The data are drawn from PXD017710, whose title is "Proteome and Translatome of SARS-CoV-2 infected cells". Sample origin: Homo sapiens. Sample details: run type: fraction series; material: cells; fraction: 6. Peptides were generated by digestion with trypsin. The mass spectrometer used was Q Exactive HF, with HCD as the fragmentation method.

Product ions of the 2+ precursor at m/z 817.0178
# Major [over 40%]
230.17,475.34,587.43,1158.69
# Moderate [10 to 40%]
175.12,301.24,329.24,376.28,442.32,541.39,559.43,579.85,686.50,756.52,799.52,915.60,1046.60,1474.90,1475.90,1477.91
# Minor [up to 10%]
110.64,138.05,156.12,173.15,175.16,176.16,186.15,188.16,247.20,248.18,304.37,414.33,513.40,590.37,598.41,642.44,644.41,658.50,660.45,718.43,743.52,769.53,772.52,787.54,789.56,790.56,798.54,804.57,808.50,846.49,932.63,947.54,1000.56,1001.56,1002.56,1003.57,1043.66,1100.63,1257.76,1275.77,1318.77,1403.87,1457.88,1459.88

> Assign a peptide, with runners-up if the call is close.
[TMT6plex]-K[TMT6plex]VTQQDVK[TMT6plex]
Estimated probability: 0.99

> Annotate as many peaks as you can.
y1 = 376.28, y2 = 475.34, y3 = 590.37, y4 = 718.43, y5 = 846.49, y6 = 947.54, y7 = 1046.60, b1 = 587.43, b2 = 686.50, b3 = 787.54, b4 = 915.60, b5 = 1043.66, b6 = 1158.69, b6++ = 579.85, b7 = 1257.76, b3-H2O = 769.53, a1 = 559.43, a2 = 658.50, precursor-NH3++ = 808.50, tag ion = 230.17